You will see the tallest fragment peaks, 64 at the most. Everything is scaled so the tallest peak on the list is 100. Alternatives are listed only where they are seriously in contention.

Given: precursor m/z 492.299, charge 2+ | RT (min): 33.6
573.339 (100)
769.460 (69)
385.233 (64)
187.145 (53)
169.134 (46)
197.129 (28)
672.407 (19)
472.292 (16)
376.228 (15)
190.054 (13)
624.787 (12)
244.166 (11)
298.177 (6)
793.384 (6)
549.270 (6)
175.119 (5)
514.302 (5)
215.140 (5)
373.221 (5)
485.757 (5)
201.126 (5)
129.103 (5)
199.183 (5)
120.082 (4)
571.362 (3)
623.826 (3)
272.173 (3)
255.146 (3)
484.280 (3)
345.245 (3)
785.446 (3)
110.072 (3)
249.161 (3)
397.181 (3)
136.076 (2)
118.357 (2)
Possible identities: {"TIPVTVTPR": 0.99}
Mods: none
Calculated monoisotopic mass: 982.5811 Da
Protein: Transmembrane protein 231 (TMEM231, Q9H6L2)
Peaks accounted for:
573.339 (100) <y5>
769.460 (69) <y7>
385.233 (64) <y7^2>
187.145 (53) <a2>
169.134 (46) <unassigned>
197.129 (28) <b2-H2O>
672.407 (19) <y6>
472.292 (16) <y4>
376.228 (15) <y7-H2O^2>
190.054 (13) <unassigned>
624.787 (12) <unassigned>
244.166 (11) <unassigned>
298.177 (6) <internal PVT>
793.384 (6) <unassigned>
549.270 (6) <unassigned>
175.119 (5) <y1>
514.302 (5) <unassigned>
215.140 (5) <b2>
373.221 (5) <y3>
485.757 (5) <unassigned>
201.126 (5) <internal VT>
129.103 (5) <unassigned>
199.183 (5) <unassigned>
120.082 (4) <unassigned>
571.362 (3) <unassigned>
623.826 (3) <unassigned>
272.173 (3) <y2>
255.146 (3) <y2-NH3>
484.280 (3) <unassigned>
345.245 (3) <unassigned>
785.446 (3) <unassigned>
110.072 (3) <unassigned>
249.161 (3) <unassigned>
397.181 (3) <unassigned>
136.076 (2) <unassigned>
118.357 (2) <unassigned>

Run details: Sample organism: Homo sapiens. Frag. method: HCD.